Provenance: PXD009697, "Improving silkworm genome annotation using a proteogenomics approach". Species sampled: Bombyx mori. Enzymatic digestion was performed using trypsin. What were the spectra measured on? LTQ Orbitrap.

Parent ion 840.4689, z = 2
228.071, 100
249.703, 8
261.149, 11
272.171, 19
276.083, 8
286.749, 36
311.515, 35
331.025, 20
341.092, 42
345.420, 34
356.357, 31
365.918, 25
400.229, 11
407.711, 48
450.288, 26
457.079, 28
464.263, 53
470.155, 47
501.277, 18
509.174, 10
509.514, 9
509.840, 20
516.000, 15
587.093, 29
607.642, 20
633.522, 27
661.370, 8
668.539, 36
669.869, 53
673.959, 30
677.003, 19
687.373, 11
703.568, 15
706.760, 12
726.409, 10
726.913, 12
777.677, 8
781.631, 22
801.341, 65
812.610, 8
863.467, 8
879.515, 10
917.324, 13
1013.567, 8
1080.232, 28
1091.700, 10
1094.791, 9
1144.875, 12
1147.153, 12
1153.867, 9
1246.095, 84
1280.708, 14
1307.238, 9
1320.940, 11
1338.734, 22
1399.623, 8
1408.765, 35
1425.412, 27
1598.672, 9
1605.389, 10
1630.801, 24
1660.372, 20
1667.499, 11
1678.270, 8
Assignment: N(deam)ILPVEVLNSVTGAPR
Probability correct: 0.95
PTMs: deamidation on N1
Backbone bonds with an ion: 8 of 15
Source protein: Protein sleepless (A0A8R1WQX7)
Location: 111-126
Species: Bombyx mori
Observed mass: 1678.923 Da
Order taken from the database: N1-I2, P4-E6, V7-L8, S10-V11, G13-A14, P15-R16
Peak labels: 272.171 = y2 | 400.229 = y4 | 501.277 = y5 | 669.869 = y13^2+ | 687.373 = y7 | 726.409 = y14^2+ | 726.913 = y14^2+ iso1 | 879.515 = b8 | 1013.567 = y10 | 1280.708 = b12 | 1338.734 = y13 | 1408.765 = b14